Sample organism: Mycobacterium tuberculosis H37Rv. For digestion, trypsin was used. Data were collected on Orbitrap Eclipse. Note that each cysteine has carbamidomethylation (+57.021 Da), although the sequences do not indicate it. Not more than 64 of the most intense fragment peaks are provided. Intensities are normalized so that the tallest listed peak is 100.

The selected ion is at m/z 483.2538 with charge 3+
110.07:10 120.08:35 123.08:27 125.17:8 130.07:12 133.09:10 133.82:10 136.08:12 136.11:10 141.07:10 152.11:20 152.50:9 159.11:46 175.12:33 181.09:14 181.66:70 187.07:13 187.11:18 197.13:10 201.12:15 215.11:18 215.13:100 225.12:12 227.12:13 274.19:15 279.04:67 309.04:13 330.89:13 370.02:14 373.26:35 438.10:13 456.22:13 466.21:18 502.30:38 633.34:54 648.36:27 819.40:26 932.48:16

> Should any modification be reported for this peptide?
No, none.

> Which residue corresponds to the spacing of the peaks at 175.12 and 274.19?
The difference is 99.07, which corresponds to valine (V), residue mass 99.07.

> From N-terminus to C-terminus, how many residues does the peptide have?
Number of residues: 13.

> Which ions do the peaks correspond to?
y1+ at 175.12, y2+ at 274.19, y3+ at 373.26, y4+ at 502.30, y5+ at 633.34, y7+ at 819.40, y8+ at 932.48, b2+ at 187.11, a2+ at 159.11

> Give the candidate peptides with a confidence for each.
1) SVLSELGEMEVVR 0.99

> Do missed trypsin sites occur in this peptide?
No, none.

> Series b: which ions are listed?
b2.

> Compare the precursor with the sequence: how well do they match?
Using the theoretical m/z of 483.2536, one obtains an error of +0.5 ppm.

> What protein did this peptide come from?
Molybdopterin molybdenumtransferase 1 (moeA1, P9WJQ7), residues 276 to 288.